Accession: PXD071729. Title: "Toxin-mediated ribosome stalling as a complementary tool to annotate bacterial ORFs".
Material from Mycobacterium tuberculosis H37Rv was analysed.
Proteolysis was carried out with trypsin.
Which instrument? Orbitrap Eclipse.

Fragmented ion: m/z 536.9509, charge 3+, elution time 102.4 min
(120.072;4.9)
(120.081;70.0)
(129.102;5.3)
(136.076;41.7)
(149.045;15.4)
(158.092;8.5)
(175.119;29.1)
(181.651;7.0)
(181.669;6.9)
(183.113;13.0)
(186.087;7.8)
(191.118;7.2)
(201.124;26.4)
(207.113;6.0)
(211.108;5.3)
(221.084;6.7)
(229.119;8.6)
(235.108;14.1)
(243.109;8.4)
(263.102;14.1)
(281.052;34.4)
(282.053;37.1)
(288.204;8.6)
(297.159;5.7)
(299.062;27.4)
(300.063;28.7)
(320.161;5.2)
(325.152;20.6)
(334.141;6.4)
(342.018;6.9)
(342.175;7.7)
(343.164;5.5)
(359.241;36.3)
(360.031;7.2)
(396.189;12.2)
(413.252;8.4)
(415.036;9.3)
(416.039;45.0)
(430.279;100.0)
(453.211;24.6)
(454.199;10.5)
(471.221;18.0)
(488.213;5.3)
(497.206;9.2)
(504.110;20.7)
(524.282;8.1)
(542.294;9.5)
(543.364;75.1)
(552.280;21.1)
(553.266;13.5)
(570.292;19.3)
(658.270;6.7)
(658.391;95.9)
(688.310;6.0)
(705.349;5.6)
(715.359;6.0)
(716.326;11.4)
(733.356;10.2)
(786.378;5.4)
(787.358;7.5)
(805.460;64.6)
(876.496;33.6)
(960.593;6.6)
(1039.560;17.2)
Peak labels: 175.119 y1 +R, 288.204 y2 +L, 359.241 y3 +A, 430.279 y4 +A, 543.364 y5 +I, 658.391 y6 +D, 805.460 y7 +F, 876.496 y8 +A, 1039.560 y9 +Y, 229.119 b2 +EV, 343.164 b3 +N, 471.221 b5 +AG, 570.292 b6 +V, 733.356 b7 +Y, 158.092 y1-NH3, 413.252 y4-NH3, 211.108 b2-H2O, 325.152 b3-H2O, 396.189 b4-H2O, 453.211 b5-H2O, 454.199 b5-NH3, 552.280 b6-H2O, 553.266 b6-NH3, 716.326 b7-NH3, 786.378 b8-H2O, 787.358 b8-NH3, 201.124 a2, 542.294 a6, 186.087 internal NA, 207.113 internal YA-CO, 235.108 internal YA, 243.109 internal NAG, 263.102 internal FD, 320.161 internal GVY, 334.141 internal AFD, 497.206 internal YAFD, 120.081 F immonium, 136.076 Y immonium
Leading candidate: EVNAGVYAFDIAALR - 99%
Bonds covered: 12 of 14
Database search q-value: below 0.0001
From protein: Bifunctional protein GlmU (glmU, P9WMN3)
Residues: 179-193
Species: Mycobacterium tuberculosis
Stretches of unproven order: E1-V2, A4-G5